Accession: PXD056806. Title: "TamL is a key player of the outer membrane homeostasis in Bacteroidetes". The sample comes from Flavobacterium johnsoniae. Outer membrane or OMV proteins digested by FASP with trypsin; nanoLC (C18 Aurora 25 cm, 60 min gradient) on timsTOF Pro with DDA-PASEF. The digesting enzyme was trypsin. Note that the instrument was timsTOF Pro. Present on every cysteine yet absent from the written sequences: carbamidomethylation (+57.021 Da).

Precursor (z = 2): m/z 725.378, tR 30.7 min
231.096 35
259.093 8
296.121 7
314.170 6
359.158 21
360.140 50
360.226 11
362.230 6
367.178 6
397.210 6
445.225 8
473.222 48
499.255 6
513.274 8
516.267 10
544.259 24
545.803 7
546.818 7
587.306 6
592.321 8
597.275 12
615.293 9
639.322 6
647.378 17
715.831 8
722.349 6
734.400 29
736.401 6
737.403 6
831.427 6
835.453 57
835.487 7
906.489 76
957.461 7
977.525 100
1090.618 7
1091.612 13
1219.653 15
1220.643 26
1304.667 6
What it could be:
1. TQ[Deamidated]EIAATSSTVNVK, 98%
Modified residues: deamidation on Q2 | Molecular formula: C60H104N16O25 | Calculated mass: 1448.7359 Da | Bonds covered: 8 of 13 | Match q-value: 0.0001 | Protein: SusC-like TonB-dependent receptor (Fjoh_0403, A5FMY7) | Organism: Flavobacterium johnsoniae | Residues whose order the peaks leave open: T1-Q2, S9-V11, N12-K14
Ions assigned: b2 (231.096); internal Q[Deamidated]E (259.093); internal EIA (314.170); b3 (360.140); y3 (360.226); b4 (473.222); a5 (516.267); b5 (544.259); y11²⁺ (545.803); a6 (587.306); b6 (615.293); y6 (647.378); y7 (734.400); y8 (835.453); y9 (906.489); y10 (977.525); y11 (1090.618); y12 (1219.653)